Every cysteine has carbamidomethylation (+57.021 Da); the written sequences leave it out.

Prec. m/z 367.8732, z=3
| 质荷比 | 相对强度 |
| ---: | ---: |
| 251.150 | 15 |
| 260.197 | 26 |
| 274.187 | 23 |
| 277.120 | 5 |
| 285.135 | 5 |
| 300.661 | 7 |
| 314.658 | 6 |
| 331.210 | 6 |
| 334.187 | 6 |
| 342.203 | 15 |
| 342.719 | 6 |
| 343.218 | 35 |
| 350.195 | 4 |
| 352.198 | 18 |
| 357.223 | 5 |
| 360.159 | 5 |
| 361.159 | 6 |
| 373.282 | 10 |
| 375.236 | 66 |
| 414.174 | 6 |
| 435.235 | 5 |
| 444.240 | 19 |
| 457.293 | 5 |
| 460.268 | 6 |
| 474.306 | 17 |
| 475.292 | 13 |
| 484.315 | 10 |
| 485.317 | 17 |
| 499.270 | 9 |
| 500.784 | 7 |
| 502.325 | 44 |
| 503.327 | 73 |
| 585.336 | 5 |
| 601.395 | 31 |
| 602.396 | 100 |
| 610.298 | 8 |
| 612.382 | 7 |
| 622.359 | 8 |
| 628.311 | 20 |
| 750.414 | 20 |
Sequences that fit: {"TLHFEVTVR": 0.99}
Modifications: none | Explained intensity: 34% | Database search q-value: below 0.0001 | Neutral mass: 1100.598 Da
Marked peaks: {"274.187": "y2+", "314.658": "b5++", "334.187": "b3-H2O+", "352.198": "b3+", "357.223": "y3-H2O+", "375.236": "y3+", "435.235": "y7-H2O++", "444.240": "y7++", "474.306": "y4+", "499.270": "b4+", "500.784": "y8++", "585.336": "y5-H2O+", "610.298": "b5-H2O+", "628.311": "b5+", "750.414": "y6+"}

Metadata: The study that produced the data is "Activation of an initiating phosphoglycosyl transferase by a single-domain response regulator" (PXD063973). This one is from Myxococcus xanthus DK 1622. Sample details: strain: DK1622 background; material: cells. Protein digestion was performed with trypsin. The fragmentation method was HCD, and the measurements were made on Orbitrap Exploris 480.